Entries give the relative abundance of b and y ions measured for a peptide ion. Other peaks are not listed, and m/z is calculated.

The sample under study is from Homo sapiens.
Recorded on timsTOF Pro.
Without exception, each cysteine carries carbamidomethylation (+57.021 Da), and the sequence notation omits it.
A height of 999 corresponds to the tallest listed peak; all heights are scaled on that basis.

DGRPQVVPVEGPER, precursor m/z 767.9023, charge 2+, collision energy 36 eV
329.157	882	b3
401.214	999	y3
458.236	570	y4
653.337	726	b6
783.400	741	y7
849.458	375	b8
1077.569	390	b10
1134.590	281	b11
1360.686	453	b13

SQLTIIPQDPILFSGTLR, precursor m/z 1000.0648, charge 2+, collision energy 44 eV
216.098	389	b2
329.182	610	b3
389.251	360	y3
430.230	595	b4
446.272	242	y4
533.304	143	y5
543.314	823	b5
656.398	907	b6
680.373	334	y6
793.457	389	y7
881.509	543	b8
996.536	257	b9
1003.594	353	y9
1118.620	132	y10
1246.679	162	y11
1343.732	999	y12
1456.816	103	y13
1569.900	184	y14

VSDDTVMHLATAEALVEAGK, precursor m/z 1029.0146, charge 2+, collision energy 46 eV
404.214	809	y4
417.162	666	b4
503.282	590	y5
518.209	999	b5
816.446	561	y8
885.377	970	b8
988.531	714	y10
998.461	542	b9
1059.568	685	y11
1069.498	504	b10
1172.652	809	y12
1370.626	533	b13
1554.747	533	b15
1653.815	371	b16

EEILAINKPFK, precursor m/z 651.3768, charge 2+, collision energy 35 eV
259.092	553	b2
372.177	94	b3
391.234	459	y3
519.329	364	y4
556.298	364	b5
633.372	340	y5
746.456	549	y6
817.493	999	y7
911.520	299	b8
930.577	463	y8
1043.661	720	y9
1155.641	205	b10

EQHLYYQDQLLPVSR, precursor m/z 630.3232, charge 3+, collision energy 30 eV
229.640	52	y4²⁺
262.151	37	y2
286.182	46	y5²⁺
361.219	28	y3
395.167	126	b3
417.693	52	b6²⁺
458.272	999	y4
481.722	67	b7²⁺
508.251	98	b4
539.235	82	b8²⁺
571.356	399	y5
603.265	71	b9²⁺
659.807	40	b10²⁺
671.315	253	b5
684.440	337	y6
716.349	33	b11²⁺
812.499	80	y7
816.431	20	y13²⁺
834.378	127	b6
927.526	115	y8
962.437	58	b7
1055.584	35	y9
1077.464	79	b8
1205.522	65	b9
1318.606	36	b10
1431.690	28	b11

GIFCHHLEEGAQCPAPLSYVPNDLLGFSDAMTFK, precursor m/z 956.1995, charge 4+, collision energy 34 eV
294.181	312	y2
395.229	637	y3
526.269	400	y4
590.764	724	b10²⁺
712.333	300	y6
752.330	281	b6
770.327	350	b13²⁺
778.377	999	y14²⁺
799.365	325	y7
818.853	893	b14²⁺
854.372	418	b15²⁺
946.434	493	y8
959.440	949	b17²⁺
994.456	556	b8
1003.455	768	y9
1009.501	780	y18²⁺
1058.027	450	y19²⁺
1084.488	506	b19²⁺
1116.539	250	y10
1123.499	512	b9
1134.022	974	b20²⁺
1180.520	375	b10
1239.570	668	b22²⁺
1251.557	512	b11
1297.084	275	b23²⁺
1344.650	412	y12
1555.746	175	y14

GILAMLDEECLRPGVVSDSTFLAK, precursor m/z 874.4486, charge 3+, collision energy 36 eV
218.150	409	y2
284.197	471	b3
331.234	237	y3
355.234	353	b4
486.274	254	b5
599.359	340	b6
610.830	402	y12²⁺
666.382	231	y6
688.880	247	y13²⁺
825.438	264	y15²⁺
843.428	208	b8
868.441	264	y8
889.959	63	y16²⁺
954.480	386	y17²⁺
1011.994	594	y18²⁺
1068.536	999	y19²⁺
1134.056	465	y20²⁺
1169.574	643	y21²⁺
1220.652	66	y12
1226.117	280	y22²⁺